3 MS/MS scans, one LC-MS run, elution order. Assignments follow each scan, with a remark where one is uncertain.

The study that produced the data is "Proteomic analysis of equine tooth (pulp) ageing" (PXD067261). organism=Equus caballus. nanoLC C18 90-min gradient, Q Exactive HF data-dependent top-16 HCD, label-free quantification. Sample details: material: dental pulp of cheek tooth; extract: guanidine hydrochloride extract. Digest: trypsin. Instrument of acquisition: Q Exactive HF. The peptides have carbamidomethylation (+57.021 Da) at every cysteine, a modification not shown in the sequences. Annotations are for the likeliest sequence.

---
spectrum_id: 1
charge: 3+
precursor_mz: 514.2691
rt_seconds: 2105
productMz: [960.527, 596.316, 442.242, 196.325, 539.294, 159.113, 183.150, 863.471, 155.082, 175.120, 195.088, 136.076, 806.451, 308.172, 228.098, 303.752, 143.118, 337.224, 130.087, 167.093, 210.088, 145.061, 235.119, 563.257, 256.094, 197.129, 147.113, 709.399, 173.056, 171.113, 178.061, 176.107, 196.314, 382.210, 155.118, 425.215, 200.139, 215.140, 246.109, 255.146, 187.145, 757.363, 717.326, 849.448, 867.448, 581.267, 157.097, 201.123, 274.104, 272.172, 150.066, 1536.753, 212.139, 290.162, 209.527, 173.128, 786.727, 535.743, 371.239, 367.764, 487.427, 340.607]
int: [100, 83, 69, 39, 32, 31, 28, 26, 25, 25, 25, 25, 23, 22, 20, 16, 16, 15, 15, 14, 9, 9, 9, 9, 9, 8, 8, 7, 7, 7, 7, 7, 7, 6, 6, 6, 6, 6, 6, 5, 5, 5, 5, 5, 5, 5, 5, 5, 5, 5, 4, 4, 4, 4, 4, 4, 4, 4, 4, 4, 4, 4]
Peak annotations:
ion	m/z
y1	175.120
y2	272.172
y4	442.242
y5	539.294
y6	596.316
y7	709.399
y8	806.451
y9	863.471
y10	960.527
b2	173.056
b3	274.104
b6	581.267
y2-NH3	255.146
y4-NH3	425.215
b3-H2O	256.094
b6-H2O	563.257
b8-H2O	717.326
a2	145.061
a3	246.109
int(LG-CO)	143.118
int(PG)	155.082
int(GH-CO)	167.093
int(LG)	171.113
int(TL-CO)	187.145
int(GH)	195.088
int(TL-H2O)	197.129
int(TL)	215.140
int(HP)	235.119
int(LGH)	308.172
Suggested sequence: DGTLGHPGPIGPP[Oxidation]GPR
Assignment confidence: likely, 75%
Neutral mass: 1539.785 Da

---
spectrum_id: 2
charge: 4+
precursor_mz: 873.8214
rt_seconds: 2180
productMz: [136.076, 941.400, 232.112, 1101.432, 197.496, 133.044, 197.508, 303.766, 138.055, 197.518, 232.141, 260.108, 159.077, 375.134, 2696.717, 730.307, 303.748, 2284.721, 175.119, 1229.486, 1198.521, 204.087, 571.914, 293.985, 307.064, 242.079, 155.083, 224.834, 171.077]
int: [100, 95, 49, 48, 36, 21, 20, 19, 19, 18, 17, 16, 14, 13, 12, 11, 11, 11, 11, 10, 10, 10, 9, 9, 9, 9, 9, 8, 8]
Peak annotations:
ion	m/z
y1	175.119
y2	232.141
y7	730.307
y9	941.400
y10	1101.432
y11	1229.486
b2	260.108
b3	375.134
a1	133.044
a2	232.112
int(TG)	159.077
imm. Y	136.076
Suggested sequence: CVDGQCECDDGYTGADCGELQCPNGCSGHGR with an M+1 precursor
Assignment confidence: probable, 90%
Modified residues: only the fixed ones
Bonds covered: 8 of 30
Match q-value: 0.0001
Protein: Tenascin (TNC, A0A3Q2HD92)
Neutral mass: 3491.256 Da (M+1 peak)
Order not shown by the fragments: C1-V2, G4-L20, P23-N24, G25-H29

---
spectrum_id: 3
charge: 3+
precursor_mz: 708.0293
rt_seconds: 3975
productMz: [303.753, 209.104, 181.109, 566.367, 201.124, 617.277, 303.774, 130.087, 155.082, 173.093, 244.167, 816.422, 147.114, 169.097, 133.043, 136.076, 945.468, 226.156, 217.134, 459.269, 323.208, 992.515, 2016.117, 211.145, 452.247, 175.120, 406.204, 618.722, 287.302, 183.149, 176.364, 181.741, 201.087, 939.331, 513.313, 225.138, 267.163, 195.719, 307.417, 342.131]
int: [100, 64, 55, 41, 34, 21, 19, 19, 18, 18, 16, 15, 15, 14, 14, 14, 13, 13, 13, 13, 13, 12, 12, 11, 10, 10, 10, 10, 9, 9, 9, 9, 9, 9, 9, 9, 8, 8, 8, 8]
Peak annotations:
ion	m/z
y1	175.120
y5	459.269
y8	816.422
y9	945.468
y19++	992.515
b2	209.104
a2	181.109
Suggested sequence: HAAEVARDNLVEEVEGVAGR with an M+1 precursor
Assignment confidence: probable, 90%
Modified residues: none
Bonds covered: 6 of 19
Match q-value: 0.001
Protein: Nestin (NES, F6YXF3)
Neutral mass: 2121.066 Da (M+1 peak)
Order not shown by the fragments: A3-V11, E13-E15, G16-G19